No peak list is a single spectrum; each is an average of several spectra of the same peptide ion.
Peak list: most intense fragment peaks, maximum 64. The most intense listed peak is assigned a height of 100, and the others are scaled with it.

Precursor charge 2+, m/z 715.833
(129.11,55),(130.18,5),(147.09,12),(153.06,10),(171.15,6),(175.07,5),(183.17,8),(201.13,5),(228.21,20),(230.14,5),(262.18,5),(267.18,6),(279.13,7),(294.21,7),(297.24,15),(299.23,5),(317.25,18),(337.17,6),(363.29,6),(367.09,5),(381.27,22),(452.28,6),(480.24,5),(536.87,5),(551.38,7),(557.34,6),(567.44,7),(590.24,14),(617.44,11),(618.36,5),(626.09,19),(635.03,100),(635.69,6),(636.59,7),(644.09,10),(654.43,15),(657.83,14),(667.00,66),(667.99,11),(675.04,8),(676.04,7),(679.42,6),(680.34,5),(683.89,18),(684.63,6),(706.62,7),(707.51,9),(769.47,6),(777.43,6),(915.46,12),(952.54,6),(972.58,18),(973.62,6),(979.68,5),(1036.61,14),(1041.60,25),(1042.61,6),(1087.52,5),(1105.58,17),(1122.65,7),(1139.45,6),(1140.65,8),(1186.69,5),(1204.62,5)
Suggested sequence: KVS[+79.9663]GPLDSSVSM[+15.9949]K
Probability correct: 99%
Other contenders: -
Chemical formula: C56H100N15O24PS; Explained intensity: 40%; Backbone bonds with an ion: 10 of 12; Stretches of unproven order: K1-V2, P5-L6
Fragment assignments:
147.09,y1
294.21,y2
381.27,y3
480.24,y4
567.44,y5
654.43,y6
769.47,y7
979.68,y9
1036.61,y10
228.21,b2
452.28,b4
777.43,b7
129.11,y1-H2O
363.29,y3-H2O
1105.58,y11-H3PO4
1204.62,y12-H3PO4
297.24,b3-H3PO4
679.42,b7-H3PO4
952.54,b10-H3PO4
1186.69,b12-H3PO4
667.00,precursor-H3PO4++

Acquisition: The origin of the sample is Zea mays. These are HCD spectra. MS2 resolution: low (0.5 m/z tolerance).